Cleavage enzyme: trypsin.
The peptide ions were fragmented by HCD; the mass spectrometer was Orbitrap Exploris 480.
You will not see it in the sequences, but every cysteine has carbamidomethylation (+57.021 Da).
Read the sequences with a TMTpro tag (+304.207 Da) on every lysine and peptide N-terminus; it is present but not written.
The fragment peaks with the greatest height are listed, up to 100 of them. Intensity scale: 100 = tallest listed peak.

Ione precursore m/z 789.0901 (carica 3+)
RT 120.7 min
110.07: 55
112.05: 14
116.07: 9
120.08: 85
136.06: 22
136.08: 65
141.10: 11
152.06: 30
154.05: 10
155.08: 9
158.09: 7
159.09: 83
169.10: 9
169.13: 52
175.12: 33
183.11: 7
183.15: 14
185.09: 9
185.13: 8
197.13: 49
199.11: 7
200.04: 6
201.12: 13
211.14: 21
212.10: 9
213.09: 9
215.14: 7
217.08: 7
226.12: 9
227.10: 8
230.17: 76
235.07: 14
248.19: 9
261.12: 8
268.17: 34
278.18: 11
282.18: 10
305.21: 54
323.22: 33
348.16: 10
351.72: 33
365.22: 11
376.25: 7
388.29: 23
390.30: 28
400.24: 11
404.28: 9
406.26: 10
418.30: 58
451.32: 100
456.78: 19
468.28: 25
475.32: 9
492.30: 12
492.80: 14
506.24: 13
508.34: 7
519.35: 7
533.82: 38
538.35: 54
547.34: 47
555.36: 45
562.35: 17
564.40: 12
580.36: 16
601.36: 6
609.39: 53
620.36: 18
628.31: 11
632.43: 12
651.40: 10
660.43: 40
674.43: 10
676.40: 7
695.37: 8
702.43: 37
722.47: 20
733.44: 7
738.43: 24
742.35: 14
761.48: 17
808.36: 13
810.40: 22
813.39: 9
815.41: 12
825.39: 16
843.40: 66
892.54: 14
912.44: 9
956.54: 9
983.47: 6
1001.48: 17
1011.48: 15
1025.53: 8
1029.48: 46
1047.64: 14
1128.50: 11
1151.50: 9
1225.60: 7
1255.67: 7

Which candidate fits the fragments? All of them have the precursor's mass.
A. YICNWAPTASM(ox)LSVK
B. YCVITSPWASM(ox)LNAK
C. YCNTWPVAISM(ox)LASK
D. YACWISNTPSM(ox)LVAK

It's C: YCNTWPVAISM(ox)LASK. A count of matched b and y ions gives 2 for A, 3 for B, 11 for C and 2 for D.

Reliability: almost certain
Ions assigned:
imm Y 136.08
imm W 159.09
internal-PVA 268.17
whole tag 305.21
internal-ISM(ox) 348.16
y1 451.32
b1 468.28
y2 538.35
y3 609.39
b2 628.31
y4 722.47
b3 742.35
a4 815.41
b4-H2O 825.39
b4 843.40
y6-CH4SO 892.54
y6 956.54
a5 1001.48
b5-H2O 1011.48
b5 1029.48
b7 1225.60